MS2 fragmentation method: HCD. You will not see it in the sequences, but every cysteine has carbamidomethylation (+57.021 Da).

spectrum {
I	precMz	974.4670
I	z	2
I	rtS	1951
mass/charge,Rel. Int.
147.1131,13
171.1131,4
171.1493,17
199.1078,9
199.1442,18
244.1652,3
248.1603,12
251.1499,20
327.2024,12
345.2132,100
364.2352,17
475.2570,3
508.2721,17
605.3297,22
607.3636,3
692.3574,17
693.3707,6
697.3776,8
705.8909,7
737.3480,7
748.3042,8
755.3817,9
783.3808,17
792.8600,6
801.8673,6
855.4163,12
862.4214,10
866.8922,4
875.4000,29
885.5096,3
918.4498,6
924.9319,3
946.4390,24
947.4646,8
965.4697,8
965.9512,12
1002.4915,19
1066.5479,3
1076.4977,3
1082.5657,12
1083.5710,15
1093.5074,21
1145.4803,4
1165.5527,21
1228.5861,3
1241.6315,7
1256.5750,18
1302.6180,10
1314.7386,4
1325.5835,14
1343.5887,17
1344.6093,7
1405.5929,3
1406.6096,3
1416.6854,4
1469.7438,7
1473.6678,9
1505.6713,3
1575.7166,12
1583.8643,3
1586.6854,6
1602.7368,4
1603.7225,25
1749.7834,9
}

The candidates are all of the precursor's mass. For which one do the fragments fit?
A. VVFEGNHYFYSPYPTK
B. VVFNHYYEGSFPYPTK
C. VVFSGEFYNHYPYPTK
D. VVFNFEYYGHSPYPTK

It is A, VVFEGNHYFYSPYPTK. Matched b and y ions by option: 25 for A, 13 for B, 13 for C and 15 for D.

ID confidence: 0.99
Identified fragments:
- y1+, 147.1131
- y2+, 248.1603
- y3+, 345.2132
- y4+, 508.2721
- y5+, 605.3297
- y6+, 692.3574
- y7+, 855.4163
- y8+, 1002.4915
- y9+, 1165.5527
- y10+, 1302.6180
- y12+, 1473.6678
- y12++, 737.3480
- y13+, 1602.7368
- y13++, 801.8673
- y14+, 1749.7834
- y14++, 875.4000
- y15++, 924.9319
- b2+, 199.1442
- b4+, 475.2570
- b7+, 783.3808
- b8+, 946.4390
- b9+, 1093.5074
- b10+, 1256.5750
- b11+, 1343.5887
- b13+, 1603.7225
- y3-H2O+, 327.2024
- y13-H2O++, 792.8600
- y14-NH3++, 866.8922
- b9-NH3+, 1076.4977
- b11-H2O+, 1325.5835
- b13-NH3+, 1586.6854
- a2+, 171.1493
- a7+, 755.3817
- a8+, 918.4498
- a10+, 1228.5861
- a13+, 1575.7166
- precursor-H2O++, 965.4697
- precursor-NH3++, 965.9512
- int. PT-CO, 171.1131
- int. PT, 199.1078